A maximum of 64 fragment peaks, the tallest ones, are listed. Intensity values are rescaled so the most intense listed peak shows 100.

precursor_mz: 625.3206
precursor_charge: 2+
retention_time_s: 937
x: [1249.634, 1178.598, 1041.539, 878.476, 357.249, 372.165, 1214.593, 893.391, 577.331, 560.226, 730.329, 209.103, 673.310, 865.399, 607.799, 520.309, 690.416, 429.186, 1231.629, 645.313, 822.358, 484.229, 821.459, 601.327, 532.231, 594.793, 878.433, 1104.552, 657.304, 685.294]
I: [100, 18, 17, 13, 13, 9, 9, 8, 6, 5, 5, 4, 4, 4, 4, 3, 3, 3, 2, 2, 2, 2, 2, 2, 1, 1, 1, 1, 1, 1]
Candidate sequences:
#1 AHYGMIGYPLK	almost certain, 99%
PTMs: none
Chemical formula: C59H88N14O14S
Precursor mass error: -4.7 ppm
Bond coverage: 8 of 10
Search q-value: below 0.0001
Organism: Akkermansia muciniphila
Peaks accounted for: 357.249 y3; 520.309 y4; 577.331 y5; 690.416 y6; 821.459 y7; 878.476 y8; 1041.539 y9; 1178.598 y10; 209.103 b2; 372.165 b3; 429.186 b4; 560.226 b5; 673.310 b6; 730.329 b7; 893.391 b8; 532.231 a5; 645.313 a6; 865.399 a8; 1249.634 parent

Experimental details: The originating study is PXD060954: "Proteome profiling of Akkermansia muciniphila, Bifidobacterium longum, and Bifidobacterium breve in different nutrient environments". Sample species: Akkermansia muciniphila ATCC BAA-835. Conditions of this sample: strain: ATCC BAA-835; treatment: monoculture; medium: BHI base medium; material: cell pellet; time: 24 h. Cleavage enzyme: trypsin. Acquired on timsTOF Pro.